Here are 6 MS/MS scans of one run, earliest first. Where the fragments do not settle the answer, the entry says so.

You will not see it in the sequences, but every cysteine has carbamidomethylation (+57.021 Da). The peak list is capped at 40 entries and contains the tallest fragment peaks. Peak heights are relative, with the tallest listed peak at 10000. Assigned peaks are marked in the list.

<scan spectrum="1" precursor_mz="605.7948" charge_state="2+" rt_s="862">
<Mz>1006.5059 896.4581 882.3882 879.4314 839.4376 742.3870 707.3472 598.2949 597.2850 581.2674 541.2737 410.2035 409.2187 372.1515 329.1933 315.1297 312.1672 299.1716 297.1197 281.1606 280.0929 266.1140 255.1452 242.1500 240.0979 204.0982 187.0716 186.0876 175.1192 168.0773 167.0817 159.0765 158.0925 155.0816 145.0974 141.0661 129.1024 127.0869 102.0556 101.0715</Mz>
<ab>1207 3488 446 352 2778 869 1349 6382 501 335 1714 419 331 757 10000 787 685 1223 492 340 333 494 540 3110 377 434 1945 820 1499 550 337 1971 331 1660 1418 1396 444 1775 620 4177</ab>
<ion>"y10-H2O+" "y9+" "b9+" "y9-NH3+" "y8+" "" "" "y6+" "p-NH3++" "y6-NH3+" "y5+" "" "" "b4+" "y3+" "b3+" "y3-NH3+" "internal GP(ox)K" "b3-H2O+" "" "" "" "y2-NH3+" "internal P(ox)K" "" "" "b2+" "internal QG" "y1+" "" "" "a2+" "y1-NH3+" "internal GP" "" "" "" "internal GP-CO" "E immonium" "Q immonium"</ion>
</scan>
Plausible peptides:
1) GEQGP(ox)KGPDGPR (55%)

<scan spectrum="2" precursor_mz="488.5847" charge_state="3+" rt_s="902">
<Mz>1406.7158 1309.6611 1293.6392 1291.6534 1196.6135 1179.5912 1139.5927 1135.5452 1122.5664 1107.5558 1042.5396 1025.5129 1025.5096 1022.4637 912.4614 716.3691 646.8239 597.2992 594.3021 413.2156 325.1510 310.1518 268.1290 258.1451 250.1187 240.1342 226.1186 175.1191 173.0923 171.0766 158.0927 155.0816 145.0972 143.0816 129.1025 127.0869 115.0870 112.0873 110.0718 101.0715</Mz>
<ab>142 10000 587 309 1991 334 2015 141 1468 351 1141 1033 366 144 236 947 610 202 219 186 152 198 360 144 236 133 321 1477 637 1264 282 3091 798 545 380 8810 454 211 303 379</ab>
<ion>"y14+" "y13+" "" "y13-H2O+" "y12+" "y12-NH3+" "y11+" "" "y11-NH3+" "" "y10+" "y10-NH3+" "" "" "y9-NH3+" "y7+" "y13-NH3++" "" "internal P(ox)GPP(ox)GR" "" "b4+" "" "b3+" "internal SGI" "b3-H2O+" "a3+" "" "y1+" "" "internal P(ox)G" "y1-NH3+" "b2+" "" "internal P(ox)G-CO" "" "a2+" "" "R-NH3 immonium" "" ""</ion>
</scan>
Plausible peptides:
1) GPP(ox)GPP(ox)GRP(ox)GNSGIR (75%)

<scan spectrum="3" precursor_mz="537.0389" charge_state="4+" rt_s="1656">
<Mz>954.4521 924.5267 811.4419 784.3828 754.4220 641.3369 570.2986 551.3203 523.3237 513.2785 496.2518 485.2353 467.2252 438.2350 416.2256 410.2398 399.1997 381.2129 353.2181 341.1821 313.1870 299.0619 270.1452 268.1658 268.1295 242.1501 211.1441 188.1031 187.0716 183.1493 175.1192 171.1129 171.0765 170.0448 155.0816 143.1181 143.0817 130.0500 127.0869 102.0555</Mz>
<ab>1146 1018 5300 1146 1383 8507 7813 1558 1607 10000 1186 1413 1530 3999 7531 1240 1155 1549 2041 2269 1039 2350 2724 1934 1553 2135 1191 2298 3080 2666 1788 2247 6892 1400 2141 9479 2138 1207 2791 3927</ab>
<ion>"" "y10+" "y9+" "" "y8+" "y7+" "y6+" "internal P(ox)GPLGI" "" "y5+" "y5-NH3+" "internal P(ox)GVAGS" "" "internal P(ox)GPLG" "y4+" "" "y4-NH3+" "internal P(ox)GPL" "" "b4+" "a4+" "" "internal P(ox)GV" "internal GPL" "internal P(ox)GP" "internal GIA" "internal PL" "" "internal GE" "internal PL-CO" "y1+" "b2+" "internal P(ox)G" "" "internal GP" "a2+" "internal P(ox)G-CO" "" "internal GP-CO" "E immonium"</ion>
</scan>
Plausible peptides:
1) GLP(ox)GVAGSLGEP(ox)GPLGIAGPP(ox)GAR (35%)

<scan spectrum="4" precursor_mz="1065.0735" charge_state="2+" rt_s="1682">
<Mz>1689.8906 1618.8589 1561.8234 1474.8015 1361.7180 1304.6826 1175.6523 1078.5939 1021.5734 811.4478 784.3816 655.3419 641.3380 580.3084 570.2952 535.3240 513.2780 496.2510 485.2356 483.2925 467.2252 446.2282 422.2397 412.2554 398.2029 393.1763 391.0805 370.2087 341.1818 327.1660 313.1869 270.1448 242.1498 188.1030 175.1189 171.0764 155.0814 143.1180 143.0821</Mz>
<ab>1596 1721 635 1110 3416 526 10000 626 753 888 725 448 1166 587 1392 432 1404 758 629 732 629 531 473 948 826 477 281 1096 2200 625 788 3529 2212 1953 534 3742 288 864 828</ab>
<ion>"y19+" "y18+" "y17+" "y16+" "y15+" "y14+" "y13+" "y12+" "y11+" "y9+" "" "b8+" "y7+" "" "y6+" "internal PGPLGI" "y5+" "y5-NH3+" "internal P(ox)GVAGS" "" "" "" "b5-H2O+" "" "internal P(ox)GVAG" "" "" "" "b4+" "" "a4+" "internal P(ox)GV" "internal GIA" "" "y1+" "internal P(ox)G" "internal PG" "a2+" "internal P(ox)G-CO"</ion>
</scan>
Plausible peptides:
1) GLP(ox)GVAGSLGEPGPLGIAGPP(ox)GAR (70%)

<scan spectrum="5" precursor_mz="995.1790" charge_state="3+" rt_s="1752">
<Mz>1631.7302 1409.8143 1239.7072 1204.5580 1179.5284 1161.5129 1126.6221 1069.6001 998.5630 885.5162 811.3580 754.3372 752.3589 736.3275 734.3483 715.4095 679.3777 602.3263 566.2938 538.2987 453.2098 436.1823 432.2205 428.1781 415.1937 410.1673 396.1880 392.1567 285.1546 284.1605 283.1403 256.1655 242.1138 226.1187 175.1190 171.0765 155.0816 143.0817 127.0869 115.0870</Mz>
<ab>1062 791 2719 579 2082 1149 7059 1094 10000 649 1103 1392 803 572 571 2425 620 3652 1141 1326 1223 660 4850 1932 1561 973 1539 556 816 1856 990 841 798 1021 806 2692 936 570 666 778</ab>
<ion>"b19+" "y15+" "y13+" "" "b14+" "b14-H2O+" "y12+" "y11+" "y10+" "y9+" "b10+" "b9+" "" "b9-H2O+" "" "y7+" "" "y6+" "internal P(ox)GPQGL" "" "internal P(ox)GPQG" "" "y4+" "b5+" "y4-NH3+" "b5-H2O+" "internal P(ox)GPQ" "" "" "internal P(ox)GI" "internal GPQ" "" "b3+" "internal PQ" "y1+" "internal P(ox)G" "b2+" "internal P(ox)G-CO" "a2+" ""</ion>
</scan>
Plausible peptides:
1) GPSGEPGTAGPP(ox)GTP(ox)GPQGLLGAP(ox)GILGLP(ox)GSR (65%)

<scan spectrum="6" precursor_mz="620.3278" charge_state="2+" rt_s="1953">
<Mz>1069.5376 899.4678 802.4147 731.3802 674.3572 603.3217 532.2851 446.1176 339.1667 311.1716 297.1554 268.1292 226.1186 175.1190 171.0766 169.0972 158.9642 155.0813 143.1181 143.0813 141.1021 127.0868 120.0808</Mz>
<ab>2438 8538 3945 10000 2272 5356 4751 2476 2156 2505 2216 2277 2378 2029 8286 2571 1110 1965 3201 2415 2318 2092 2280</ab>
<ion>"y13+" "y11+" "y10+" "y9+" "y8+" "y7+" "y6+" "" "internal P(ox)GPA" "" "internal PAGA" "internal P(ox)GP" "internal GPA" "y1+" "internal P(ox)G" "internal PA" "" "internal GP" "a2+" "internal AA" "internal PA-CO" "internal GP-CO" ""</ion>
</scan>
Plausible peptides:
1) GIP(ox)GPAGAAGATGAR (70%)

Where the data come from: The sample material stems from Equus caballus. Sample details: material: superficial digital flexor tendon fascicles; time: 0 days (not weight-bearing). Protease used: trypsin. Note that the instrument was Q Exactive.